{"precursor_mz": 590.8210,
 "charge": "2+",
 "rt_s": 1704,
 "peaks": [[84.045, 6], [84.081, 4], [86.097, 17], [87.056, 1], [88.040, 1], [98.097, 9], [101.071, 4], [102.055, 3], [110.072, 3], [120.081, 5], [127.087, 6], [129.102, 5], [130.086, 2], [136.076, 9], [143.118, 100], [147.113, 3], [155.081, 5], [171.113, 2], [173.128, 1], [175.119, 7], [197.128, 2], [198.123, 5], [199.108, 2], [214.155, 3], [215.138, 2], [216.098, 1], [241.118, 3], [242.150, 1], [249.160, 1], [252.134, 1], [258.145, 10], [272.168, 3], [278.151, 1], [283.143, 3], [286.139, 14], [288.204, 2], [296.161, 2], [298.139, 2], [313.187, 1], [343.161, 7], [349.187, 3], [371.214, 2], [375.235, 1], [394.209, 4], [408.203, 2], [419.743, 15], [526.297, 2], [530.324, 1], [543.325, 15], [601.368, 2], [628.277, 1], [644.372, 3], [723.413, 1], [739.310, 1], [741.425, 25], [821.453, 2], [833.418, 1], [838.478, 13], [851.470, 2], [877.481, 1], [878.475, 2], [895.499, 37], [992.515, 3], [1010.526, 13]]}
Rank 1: [+57.0215]-IDGPPTPASLR
Confidence: likely
Marked peaks:
86.097 → immonium L/I
88.040 → immonium D
127.087 → int. GP-CO
143.118 → a1
155.081 → int. GP
171.113 → b1
175.119 → y1
199.108 → int. PT
252.134 → int. GPP
258.145 → a2
272.168 → y5 2+
278.151 → int. PPT-H2O
286.139 → b2
288.204 → y2
296.161 → int. PPT
343.161 → b3
371.214 → y7 2+
375.235 → y3
419.743 → y8 2+
526.297 → y5-NH3
543.325 → y5
644.372 → y6
723.413 → y7-H2O
741.425 → y7
821.453 → y8-NH3
838.478 → y8
877.481 → y9-H2O
878.475 → y9-NH3
895.499 → y9
992.515 → y10-H2O
1010.526 → y10

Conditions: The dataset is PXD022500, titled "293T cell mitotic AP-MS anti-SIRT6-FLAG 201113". Species sampled: Homo sapiens. Sample details: strain: HEK293T; material: cells; treatment: paclitaxel (mitotic arrest); time: mitosis; medium: DMEM with 10% fetal bovine serum; extract: anti-FLAG immunoprecipitation, in-gel digest. Digestion protease: trypsin. Run on Q Exactive HF, fragmented with HCD.